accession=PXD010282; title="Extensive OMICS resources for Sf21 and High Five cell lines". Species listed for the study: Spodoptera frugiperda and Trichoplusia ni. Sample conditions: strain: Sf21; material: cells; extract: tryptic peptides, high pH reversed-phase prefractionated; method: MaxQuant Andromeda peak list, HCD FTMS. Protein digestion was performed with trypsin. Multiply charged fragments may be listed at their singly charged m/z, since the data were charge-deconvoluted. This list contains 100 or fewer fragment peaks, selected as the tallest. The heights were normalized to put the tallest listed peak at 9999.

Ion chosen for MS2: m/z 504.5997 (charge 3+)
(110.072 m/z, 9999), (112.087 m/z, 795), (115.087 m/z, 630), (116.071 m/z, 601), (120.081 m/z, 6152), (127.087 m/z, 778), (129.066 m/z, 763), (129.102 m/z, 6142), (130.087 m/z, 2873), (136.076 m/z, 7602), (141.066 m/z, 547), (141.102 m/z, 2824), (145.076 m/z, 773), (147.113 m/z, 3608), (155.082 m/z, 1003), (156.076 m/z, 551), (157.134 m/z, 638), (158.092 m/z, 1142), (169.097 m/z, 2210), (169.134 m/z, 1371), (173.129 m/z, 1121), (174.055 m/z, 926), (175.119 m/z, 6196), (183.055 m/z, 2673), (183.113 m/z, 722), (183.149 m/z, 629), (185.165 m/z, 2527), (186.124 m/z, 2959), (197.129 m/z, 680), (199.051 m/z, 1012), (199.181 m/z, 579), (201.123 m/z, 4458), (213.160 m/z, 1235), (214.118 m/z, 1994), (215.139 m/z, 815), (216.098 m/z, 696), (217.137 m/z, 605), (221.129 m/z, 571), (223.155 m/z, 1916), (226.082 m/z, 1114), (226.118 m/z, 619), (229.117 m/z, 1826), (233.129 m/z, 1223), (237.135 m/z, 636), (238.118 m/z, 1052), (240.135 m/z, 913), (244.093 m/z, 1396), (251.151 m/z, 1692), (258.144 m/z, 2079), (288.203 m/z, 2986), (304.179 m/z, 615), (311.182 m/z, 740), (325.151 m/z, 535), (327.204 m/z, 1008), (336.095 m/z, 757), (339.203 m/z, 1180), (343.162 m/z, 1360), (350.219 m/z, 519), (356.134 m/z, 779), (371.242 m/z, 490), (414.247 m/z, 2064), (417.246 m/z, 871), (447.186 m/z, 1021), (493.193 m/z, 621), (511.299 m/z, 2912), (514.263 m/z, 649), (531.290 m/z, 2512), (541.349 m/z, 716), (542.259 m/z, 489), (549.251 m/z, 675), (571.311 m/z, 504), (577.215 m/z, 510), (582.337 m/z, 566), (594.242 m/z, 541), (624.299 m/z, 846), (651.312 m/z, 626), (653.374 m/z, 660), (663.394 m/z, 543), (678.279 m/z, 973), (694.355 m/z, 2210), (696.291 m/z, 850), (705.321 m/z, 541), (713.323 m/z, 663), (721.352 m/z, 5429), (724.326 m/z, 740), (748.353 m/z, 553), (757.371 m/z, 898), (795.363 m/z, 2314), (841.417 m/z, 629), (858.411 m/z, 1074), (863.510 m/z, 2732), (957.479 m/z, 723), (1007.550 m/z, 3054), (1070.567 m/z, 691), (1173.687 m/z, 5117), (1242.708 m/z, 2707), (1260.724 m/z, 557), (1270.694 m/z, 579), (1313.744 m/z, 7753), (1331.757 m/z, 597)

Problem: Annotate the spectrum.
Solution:
147.113	y_1 +K
624.299	y_5
721.352	y_6 +P
858.411	y_7 +H
957.479	y_8 +V
1070.567	y_9 +I
229.117	b_2 +VE
343.162	b_3 +N
129.102	y_1-H2O
130.087	y_1-NH3
258.144	y_2-NH3
325.151	b_3-H2O
201.123	a_2
327.204	int(NVI)
350.219	int(IVH)
447.186	int(PGYE)
110.072	immonium H
136.076	immonium Y

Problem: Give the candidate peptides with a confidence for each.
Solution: VENVIVHPGYEQK
Match probability: 99%

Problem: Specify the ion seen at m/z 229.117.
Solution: m/z 229.117 is due to b_2, that is, the first 2 residues (VE), charge 1+.

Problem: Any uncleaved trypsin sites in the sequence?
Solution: The peptide contains none.

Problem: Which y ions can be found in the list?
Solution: y1, y5, y6, y7, y8 and y9.

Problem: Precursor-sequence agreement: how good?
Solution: A theoretical m/z of 504.5999 puts the error at -0.5 ppm.